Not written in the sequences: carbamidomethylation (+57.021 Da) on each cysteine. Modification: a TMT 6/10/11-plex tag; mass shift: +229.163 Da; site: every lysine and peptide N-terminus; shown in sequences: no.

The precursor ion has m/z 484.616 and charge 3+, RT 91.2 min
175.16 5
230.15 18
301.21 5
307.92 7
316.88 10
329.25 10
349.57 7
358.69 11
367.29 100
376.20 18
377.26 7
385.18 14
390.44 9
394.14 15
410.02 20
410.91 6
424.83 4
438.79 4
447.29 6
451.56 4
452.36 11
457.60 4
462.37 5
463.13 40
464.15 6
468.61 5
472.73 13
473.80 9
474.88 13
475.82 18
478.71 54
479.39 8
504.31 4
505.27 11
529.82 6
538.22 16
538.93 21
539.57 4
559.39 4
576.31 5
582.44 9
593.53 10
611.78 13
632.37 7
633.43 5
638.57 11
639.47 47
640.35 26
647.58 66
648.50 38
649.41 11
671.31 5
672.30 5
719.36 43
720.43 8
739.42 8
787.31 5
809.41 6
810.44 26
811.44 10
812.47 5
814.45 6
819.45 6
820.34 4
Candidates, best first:
  FQVDKSNR | 99%
Monoisotopic mass: 1450.8298 Da | Cleavages seen: 7 of 7 | Order not fixed by the main ion series: none
What each peak is:
175.16,y(1)
367.29,y(4)²⁺
376.20,y(3)
424.83,y(5)²⁺
478.71,precursor-H2O³⁺
505.27,b(2)
538.22,y(7)²⁺
576.31,a(3)
582.44,b(6)²⁺
639.47,b(7)²⁺
719.36,b(4)
720.43,b(4) 13C

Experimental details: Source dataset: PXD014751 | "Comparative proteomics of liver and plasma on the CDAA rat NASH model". Organism of origin: Rattus norvegicus. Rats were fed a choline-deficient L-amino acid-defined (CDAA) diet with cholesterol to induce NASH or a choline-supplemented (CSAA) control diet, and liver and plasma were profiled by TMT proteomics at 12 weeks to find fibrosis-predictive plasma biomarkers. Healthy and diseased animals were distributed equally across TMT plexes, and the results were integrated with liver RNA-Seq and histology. Conditions of this sample: strain: Han Wistar (RjHan:WI); time: 12 weeks on diet; diet: CDAA and CSAA animals mixed in one TMT plex. Digestion protease: trypsin. Mass spectrometer: Orbitrap Fusion Lumos. Fragmentation method: CID. Fragment masses are of low resolution, good to about 0.5 m/z.